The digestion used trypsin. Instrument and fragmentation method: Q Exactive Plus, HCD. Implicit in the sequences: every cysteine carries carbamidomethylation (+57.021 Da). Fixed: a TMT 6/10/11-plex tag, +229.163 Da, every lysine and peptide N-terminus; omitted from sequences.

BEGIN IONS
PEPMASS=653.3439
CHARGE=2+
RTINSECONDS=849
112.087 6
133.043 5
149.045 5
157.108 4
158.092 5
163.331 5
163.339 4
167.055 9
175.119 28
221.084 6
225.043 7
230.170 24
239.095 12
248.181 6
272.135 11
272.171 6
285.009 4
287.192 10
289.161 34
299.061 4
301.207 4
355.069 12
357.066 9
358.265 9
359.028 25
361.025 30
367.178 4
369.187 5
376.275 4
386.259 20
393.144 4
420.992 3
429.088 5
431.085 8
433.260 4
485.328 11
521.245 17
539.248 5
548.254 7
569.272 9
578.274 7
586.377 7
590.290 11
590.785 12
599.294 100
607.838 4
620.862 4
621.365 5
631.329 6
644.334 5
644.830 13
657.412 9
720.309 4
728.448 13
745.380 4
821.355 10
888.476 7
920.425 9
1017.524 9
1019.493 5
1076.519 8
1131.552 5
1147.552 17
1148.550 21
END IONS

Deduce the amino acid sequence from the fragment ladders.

From precursor m/z 653.3439 and charge 2+, the neutral mass comes to 1304.673 Da.

y series read C-terminus first; origin at water plus a proton (19.018):
y1 175.119: +156.101 = R
y2 289.161: +114.042 = N
y(n) 720.309: +431.148 = an unassigned stretch
y(n) 821.355: +101.046 = T
y(n) 920.425: +99.070 = V
y(n) 1019.493: +99.068 = V
Gap between the last y ion and the whole peptide (MH+): 286.19 = G with the terminal +229.16

Series: b; read from: N-terminus; start: a proton (1.007):
b1 287.192: +286.185 = G with the terminal +229.16
b2 386.259: +99.067 = V
b3 485.328: +99.069 = V
b4 586.377: +101.049 = T
b5 657.412: +71.035 = A
b6 728.448: +71.036 = A
b7 888.476: +160.028 = C(+57.02)
b8 1017.524: +129.048 = E
Spacing between the final b ion and MH+ minus water: 270.15 = a gap that could be N + R

The peptide in the match is GVVTAACENR, at 1304.671 Da by calculation.

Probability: 99%
Interpreted peaks:
* 175.119 = y1
* 289.161 = y2
* 720.309 = y6
* 821.355 = y7
* 920.425 = y8
* 1019.493 = y9
* 287.192 = b1
* 386.259 = b2
* 485.328 = b3
* 586.377 = b4
* 657.412 = b5
* 728.448 = b6
* 888.476 = b7
* 1017.524 = b8
* 157.108 = y1-H2O
* 158.092 = y1-NH3
* 272.135 = y2-NH3
* 358.265 = a2
* 644.334 = p-H2O++
* 644.830 = p-NH3++
* 112.087 = immonium R-NH3
* 133.043 = immonium C(cam)
* 230.170 = tag ion